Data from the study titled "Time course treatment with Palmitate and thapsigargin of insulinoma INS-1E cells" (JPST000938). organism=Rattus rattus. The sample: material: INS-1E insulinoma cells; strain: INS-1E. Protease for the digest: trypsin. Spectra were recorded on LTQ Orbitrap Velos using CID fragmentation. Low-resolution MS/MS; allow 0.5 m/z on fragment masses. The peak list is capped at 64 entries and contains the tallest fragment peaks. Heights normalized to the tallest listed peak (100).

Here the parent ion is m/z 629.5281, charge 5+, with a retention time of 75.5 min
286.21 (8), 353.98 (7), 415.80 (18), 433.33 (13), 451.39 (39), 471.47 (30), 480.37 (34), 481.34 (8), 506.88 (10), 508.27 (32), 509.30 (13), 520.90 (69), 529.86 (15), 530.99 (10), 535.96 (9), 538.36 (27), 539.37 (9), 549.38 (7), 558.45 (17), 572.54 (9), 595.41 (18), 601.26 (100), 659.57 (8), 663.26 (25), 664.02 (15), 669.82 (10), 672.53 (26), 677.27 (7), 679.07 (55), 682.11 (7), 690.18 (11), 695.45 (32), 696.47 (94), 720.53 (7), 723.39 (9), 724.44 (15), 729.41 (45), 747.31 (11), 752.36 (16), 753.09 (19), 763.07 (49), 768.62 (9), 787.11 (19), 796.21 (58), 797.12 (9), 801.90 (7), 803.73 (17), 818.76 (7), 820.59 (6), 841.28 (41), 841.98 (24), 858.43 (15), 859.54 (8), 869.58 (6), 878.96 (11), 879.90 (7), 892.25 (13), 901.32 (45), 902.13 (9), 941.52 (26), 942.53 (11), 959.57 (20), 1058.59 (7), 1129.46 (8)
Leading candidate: [+304.2054]-QM[+15.9949]DYTVGEVPISFVDRVYGESK[+304.2054]
How sure: 0.99
Modified residues: an iTRAQ 8-plex tag on the N-terminus, oxidation on M2 and an iTRAQ 8-plex tag on K22; Formula: C126[13C]14H219N33[15N]2O44S; Precursor error: -2.1 ppm; Explained intensity: 53%; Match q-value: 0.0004; Order taken from the database: M2-D3, G7-V9, P10-I11, S12-F13, V14-V17, G19-E20
Ion assignments:
451.39 y1
538.36 y2
724.44 y4
679.07 y9(2+)
796.21 y11(2+)
901.32 y13(2+)
601.26 y13(3+)
696.47 y16(3+)
729.41 y17(3+)
763.07 y18(3+)
433.33 b1
695.45 b3
858.43 b4
959.57 b5
1058.59 b6
1129.46 b17(2+)
869.58 y5-18
787.11 y11-18(2+)
892.25 y13-18(2+)
768.62 b11-18(2+)
941.52 b5-18 or y14-18(2+)
539.37 y2 isotope
859.54 b4 isotope